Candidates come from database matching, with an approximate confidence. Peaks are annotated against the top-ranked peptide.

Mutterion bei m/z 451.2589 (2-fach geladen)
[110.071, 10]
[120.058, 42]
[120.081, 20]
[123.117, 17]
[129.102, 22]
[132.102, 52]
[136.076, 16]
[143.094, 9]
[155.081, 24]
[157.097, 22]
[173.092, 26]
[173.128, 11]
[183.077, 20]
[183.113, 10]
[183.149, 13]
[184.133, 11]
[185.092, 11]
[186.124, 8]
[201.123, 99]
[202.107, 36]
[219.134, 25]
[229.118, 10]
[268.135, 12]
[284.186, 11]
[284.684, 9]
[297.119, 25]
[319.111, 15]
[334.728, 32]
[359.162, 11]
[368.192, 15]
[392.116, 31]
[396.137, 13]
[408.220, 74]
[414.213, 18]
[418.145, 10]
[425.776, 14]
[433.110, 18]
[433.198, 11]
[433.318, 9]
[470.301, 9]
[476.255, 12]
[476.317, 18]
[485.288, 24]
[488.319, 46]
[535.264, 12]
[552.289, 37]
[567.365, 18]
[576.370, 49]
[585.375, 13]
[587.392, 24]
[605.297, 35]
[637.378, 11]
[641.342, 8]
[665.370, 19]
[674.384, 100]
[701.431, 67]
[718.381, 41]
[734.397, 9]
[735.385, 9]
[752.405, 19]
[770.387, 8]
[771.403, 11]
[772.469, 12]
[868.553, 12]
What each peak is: y1+ +L = 132.102, y2+ +S = 219.134, y4+ +RL = 488.319, y5+ +V = 587.392, y6+ +N = 701.431, y7+ +A = 772.469, y2-H2O+ = 201.123, b2-H2O+ = 183.077, b3-H2O+ = 297.119, b5-H2O+ = 552.289, b6-H2O+ = 665.370, b7-H2O+ = 752.405, a2+ = 173.092
Peptide candidates:
  EANVRLSL (99%)
PTMs: none | Protein's organism: Homo sapiens | Order taken from the database: R5-L6

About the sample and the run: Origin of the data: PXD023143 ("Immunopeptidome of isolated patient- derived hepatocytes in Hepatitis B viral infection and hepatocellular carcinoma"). The material is from Homo sapiens. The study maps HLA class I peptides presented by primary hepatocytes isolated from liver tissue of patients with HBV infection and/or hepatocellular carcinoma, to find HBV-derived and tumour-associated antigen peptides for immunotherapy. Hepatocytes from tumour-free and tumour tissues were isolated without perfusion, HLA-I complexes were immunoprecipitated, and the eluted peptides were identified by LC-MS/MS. The sample: extract: HLA-I bound peptides (immunoprecipitation). Enzyme field: none; sample not digested. Recorded with HCD fragmentation (instrument: Orbitrap Fusion Lumos).